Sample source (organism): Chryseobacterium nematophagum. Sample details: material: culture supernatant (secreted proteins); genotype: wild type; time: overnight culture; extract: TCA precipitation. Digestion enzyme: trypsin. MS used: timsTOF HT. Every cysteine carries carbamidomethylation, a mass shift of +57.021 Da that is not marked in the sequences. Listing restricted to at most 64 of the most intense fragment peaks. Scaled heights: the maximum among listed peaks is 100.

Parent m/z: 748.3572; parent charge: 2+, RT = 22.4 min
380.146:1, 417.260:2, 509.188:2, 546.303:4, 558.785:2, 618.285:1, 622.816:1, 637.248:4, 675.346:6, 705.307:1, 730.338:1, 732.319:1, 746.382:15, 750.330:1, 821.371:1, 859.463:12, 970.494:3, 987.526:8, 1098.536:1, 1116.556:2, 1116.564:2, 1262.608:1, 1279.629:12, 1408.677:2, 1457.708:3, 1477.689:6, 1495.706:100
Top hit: SQ(deam)YEQLAEQ(deam)NRK
Est. probability: 95%
Runners-up: -
Modified residues: deamidation on Q2 and deamidation on Q9
Theoretical neutral mass: 1494.6951 Da
Intensity explained: 92%
Bonds covered: 9 of 11
From protein: Keratin, type I cytoskeletal 10 (KRT10, P13645)
Species: Homo sapiens
Precursor neutral mass: 1494.700 Da
Order not fixed by the main ion series: N10-K12
Peak assignments:
380.146:1 b3, 417.260:2 y3, 509.188:2 b4, 546.303:4 y4, 558.785:2 y9 2+, 618.285:1 ?, 622.816:1 ?, 637.248:4 b5, 675.346:6 y5, 705.307:1 ?, 730.338:1 ?, 732.319:1 b6-H2O, 746.382:15 y6, 750.330:1 b6, 821.371:1 b7, 859.463:12 y7, 970.494:3 y8-NH3, 987.526:8 y8, 1098.536:1 ?, 1116.556:2 ?, 1116.564:2 y9, 1262.608:1 y10-NH3, 1279.629:12 y10, 1408.677:2 y11, 1457.708:3 ?, 1477.689:6 ?, 1495.706:100 precursor